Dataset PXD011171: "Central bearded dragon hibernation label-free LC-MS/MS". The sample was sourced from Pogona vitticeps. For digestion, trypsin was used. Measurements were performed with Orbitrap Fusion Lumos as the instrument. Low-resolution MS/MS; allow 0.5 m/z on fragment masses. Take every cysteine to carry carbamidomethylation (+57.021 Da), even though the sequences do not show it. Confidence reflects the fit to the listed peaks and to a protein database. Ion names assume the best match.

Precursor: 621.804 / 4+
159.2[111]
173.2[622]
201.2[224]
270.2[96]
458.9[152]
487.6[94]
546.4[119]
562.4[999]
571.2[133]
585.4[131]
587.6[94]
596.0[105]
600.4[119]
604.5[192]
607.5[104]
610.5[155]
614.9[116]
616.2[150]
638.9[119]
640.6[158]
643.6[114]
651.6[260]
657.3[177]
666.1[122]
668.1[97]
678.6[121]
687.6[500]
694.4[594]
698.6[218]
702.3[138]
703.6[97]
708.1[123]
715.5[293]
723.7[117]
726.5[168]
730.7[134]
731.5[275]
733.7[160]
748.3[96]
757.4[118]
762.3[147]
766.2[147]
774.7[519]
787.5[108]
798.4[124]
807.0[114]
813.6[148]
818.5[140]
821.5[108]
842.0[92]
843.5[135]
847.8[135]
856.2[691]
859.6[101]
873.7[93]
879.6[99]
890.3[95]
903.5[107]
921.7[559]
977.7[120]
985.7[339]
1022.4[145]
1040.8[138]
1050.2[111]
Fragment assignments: {"604.5": "y4", "638.9": "y11²⁺", "687.6": "y12²⁺ +P", "458.9": "y12³⁺", "774.7": "y14²⁺ +SS", "856.2": "y15²⁺ +Y", "921.7": "y16²⁺ +M", "985.7": "y17²⁺ +Q", "201.2": "b2 +SL", "643.6": "b6", "270.2": "b3-H2O", "757.4": "b7-NH3", "173.2": "a2", "762.3": "y6 or y20³⁺"}
Putative peptide: SLSVQQMYSSPGKAEEGTIRCR - very high
PTMs: only the fixed ones
Molecular formula: C102H170N32O36S2
Calculated mass: 2483.1897 Da
Share of listed intensity explained: 35%
Stretches of unproven order: S1-L2, S3-Q5, G12-T18, I19-R22